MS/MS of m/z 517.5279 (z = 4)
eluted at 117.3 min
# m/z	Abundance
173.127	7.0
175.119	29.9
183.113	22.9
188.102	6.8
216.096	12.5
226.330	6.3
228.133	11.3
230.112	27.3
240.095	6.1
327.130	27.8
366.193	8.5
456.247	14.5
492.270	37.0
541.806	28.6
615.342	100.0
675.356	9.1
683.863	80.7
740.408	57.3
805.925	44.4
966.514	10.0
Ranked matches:
1) LNTQMIHFVPRDNVVQR: 0.99
Formula: C90H147N29O25S | Theoretical neutral mass: 2066.0844 Da | Share of listed intensity explained: 86% | Backbone bonds with an ion: 8 of 16 | Neutral mass: 2066.082 Da | Stretches of unproven order: L1-N2, T3-Q4, P10-Q16
Peaks accounted for: 175.119 is y1, 492.270 is y8 2+, 541.806 is y9 2+, 615.342 is y10 2+, 683.863 is y11 2+, 456.247 is y11 3+, 740.408 is y12 2+, 805.925 is y13 2+, 228.133 is b2, 966.514 is y8-NH3, 675.356 is y11-NH3 2+, 188.102 is internal NT-CO, 216.096 is internal NT, 230.112 is internal TQ

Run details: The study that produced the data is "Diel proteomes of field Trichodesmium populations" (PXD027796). Experimental condition: organism: Trichodesmium; material: colonies of mixed morphology; setting: open ocean surface, subtropical Atlantic; extract: SDS protein extract, tryptic digest. Protein cleavage by trypsin. Instrument for these spectra: Q Exactive HF.